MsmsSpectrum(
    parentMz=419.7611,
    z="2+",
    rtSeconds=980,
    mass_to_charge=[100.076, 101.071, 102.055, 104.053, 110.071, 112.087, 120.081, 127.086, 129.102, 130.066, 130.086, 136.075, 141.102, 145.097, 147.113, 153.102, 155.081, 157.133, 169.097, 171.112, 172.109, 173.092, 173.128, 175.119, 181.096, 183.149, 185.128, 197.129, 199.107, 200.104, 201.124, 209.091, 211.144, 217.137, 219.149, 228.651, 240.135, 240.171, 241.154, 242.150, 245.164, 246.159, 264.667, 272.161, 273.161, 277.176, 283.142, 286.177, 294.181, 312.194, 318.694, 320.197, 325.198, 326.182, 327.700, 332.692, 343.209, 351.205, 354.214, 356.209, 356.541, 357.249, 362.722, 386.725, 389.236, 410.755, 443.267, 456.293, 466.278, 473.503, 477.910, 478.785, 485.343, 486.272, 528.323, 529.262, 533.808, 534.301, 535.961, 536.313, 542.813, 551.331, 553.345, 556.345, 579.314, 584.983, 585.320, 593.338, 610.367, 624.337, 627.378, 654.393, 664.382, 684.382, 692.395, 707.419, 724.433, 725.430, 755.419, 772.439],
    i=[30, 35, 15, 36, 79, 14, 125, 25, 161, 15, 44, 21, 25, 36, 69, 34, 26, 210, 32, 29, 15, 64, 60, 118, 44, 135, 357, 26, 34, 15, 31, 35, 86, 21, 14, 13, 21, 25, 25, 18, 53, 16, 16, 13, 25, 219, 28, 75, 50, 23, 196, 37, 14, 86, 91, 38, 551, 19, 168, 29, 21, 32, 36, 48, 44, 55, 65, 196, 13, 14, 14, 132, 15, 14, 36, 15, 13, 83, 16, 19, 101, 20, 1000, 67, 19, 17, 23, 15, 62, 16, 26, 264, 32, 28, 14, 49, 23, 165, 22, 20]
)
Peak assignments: y_1 +R 175.119; y_2 +A 246.159; y_3 +P 343.209; y_4 +I 456.293; y_4(2+) 228.651; y_5 +P 553.345; y_5(2+) 277.176; y_6 +T 654.393; y_6(2+) 327.700; y_7 +A 725.430; b_2 +LA 185.128; b_3 +T 286.177; y_3-H2O 325.198; y_3-NH3 326.182; y_5-NH3 536.313; y_6-H2O(2+) 318.694; y_7-H2O 707.419; y_7-H2O(2+) 354.214; a_2 157.133; prec-H2O(2+) 410.755; int. PA-CO 141.102; int. AT-CO 145.097; int. AT-H2O 155.081; int. PA 169.097; int. TP-CO 171.112; int. AT 173.092; int. TP-H2O 181.096; int. PI-CO 183.149; int. TP 199.107; int. PI 211.144; int. TPI-H2O 294.181; int. TPI 312.194; imm. R-NH3 112.087
Suggested sequence: LATPIPAR [secure, 99%]
Modifications: none
Calculated monoisotopic mass: 837.5072 Da
Precursor error: +0.5 ppm
Cleavages seen: 7 of 7
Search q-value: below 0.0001
Protein match: Phosphoribosylamine--glycine ligase (purD, B2UN65)
Residues: 40-47
Protein's organism: Akkermansia muciniphila
Neutral mass: 837.508 Da
Stretches of unproven order: none

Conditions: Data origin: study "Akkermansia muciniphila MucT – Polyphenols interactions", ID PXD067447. Derived from Akkermansia muciniphila ATCC BAA-835. Recorded for this sample: strain: MucT (ATCC BAA-835); material: cells; medium: basal medium; treatment: vehicle control; time: 21 h. Proteolytic enzyme: trypsin. MS instrument: Orbitrap Exploris 480 | fragmentation: HCD.